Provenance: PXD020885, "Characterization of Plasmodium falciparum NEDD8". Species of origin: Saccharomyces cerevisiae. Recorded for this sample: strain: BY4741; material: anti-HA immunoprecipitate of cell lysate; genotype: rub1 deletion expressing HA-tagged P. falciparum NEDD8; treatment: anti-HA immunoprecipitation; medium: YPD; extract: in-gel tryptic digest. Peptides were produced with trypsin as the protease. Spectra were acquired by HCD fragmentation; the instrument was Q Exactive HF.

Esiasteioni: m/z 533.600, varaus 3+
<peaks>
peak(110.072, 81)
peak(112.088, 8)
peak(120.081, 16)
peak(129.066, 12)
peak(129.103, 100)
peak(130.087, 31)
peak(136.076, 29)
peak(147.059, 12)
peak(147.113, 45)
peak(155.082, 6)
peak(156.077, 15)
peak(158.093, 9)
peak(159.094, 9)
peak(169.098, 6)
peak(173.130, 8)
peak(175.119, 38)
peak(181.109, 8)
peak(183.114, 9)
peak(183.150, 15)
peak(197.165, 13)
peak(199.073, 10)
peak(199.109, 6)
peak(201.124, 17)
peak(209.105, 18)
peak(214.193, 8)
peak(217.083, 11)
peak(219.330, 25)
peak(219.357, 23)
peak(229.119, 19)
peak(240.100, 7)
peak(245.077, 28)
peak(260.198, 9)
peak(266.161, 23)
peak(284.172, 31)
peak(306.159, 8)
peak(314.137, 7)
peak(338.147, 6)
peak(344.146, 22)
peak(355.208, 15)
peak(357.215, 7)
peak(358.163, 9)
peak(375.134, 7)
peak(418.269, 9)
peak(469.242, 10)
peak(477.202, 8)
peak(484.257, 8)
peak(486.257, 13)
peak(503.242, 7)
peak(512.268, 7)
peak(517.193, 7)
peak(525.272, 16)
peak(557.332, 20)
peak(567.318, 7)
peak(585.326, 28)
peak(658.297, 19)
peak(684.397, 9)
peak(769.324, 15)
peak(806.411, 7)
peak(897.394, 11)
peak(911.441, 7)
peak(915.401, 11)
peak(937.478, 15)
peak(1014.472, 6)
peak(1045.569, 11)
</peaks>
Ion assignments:
ion	m/z
y1 +K	147.11
y2 +H	284.17
y3 +A	355.21
y4 +E	484.26
y5 +C[Propionamide]	658.30
y7 +EQ	915.40
y8 +V	1014.47
b3 +KID	357.22
b4 +E	486.26
b5 +V	585.33
b6 +V	684.40
y1-H2O	129.10
y1-NH3	130.09
y2-H2O	266.16
y6-NH3	769.32
y7-H2O	897.39
b5-H2O	567.32
a2	214.19
a5	557.33
internal EAH	338.15
internal DEV	344.15
internal IDE	358.16
internal C[Propionamide]EA	375.13
Imm-H	110.07
Ranking: {"KIDEVVEQC[Propionamide]EAHK": 0.75, "something unlisted": 0.25}
Precursor neutral mass: 1597.778 Da